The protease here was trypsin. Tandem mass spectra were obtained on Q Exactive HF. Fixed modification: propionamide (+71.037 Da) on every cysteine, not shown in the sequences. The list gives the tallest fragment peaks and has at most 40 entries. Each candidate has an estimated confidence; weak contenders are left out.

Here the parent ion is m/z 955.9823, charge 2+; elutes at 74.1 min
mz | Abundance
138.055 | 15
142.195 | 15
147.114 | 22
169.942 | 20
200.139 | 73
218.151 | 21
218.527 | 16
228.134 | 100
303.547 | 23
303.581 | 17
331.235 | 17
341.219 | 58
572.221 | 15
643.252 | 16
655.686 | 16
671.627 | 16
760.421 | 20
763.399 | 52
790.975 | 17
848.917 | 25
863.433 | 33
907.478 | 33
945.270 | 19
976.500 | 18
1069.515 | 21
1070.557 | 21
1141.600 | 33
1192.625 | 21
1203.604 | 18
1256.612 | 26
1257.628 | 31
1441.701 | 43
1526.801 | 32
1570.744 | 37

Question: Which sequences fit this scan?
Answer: NLLEGQDAYFNDLSLAK
Reliability: confident

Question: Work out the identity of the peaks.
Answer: y1 at 147.114, a2 at 200.139, y2 at 218.151, b2 at 228.134, y3 at 331.235, b3 at 341.219, y7 at 760.421, y8 at 907.478, y9 at 1070.557, y10 at 1141.600, y11 at 1256.612, y13 at 1441.701, y14 at 1570.744

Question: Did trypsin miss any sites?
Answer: None.

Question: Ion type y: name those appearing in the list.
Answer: y1, y2, y3, y7, y8, y9, y10, y11, y13 and y14.